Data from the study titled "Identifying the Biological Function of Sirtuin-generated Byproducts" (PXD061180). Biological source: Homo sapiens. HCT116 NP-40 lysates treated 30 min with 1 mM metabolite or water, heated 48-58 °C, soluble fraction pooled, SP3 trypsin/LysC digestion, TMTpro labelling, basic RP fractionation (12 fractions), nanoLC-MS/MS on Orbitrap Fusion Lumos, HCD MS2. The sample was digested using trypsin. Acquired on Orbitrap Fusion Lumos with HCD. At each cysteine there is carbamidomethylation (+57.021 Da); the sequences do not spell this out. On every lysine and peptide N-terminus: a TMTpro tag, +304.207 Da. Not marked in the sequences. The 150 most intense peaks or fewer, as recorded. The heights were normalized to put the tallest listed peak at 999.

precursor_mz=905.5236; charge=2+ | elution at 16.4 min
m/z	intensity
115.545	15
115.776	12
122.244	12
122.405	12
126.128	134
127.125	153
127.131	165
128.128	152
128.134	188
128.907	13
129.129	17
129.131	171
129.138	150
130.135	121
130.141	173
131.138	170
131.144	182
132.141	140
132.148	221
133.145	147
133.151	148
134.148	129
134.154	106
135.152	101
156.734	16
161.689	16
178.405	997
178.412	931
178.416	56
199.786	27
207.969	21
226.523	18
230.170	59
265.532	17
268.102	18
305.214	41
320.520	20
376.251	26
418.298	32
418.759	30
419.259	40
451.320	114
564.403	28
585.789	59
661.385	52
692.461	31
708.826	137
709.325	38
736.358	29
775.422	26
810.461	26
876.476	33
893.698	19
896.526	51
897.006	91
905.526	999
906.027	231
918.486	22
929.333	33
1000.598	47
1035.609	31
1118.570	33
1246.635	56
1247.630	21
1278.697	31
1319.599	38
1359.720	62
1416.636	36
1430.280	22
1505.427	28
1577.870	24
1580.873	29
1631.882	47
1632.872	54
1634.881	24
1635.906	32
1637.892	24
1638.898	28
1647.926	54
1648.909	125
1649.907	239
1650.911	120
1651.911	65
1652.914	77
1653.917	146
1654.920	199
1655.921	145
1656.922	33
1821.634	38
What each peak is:
ion	m/z
reporter	126.128
reporter	127.125
reporter	127.131
reporter	128.128
reporter	128.134
reporter	129.129
reporter	129.131
reporter	129.138
reporter	130.135
reporter	130.141
reporter	131.138
reporter	131.144
reporter	132.141
reporter	132.148
reporter	133.145
reporter	133.151
reporter	134.148
reporter	134.154
reporter	135.152
cleaved tag	305.214
b1	419.259
y1	451.320
y2	564.403
b3	661.385
y3	692.461
b4	775.422
b5	876.476
parent-NH3^2	897.006
y6	1035.609
b7	1118.570
b8	1246.635
b8 13C	1247.630
y8	1278.697
b9	1359.720
Suggested sequence: NLENTQNQIK (good)
Elemental formula: C65[13C]14H134N18[15N]4O25
Theoretical neutral mass: 1809.0242 Da
Error: +4.7 ppm
Intensity explained: 38%
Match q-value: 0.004
Measured neutral mass: 1809.033 Da
Order taken from the database: Q6-N7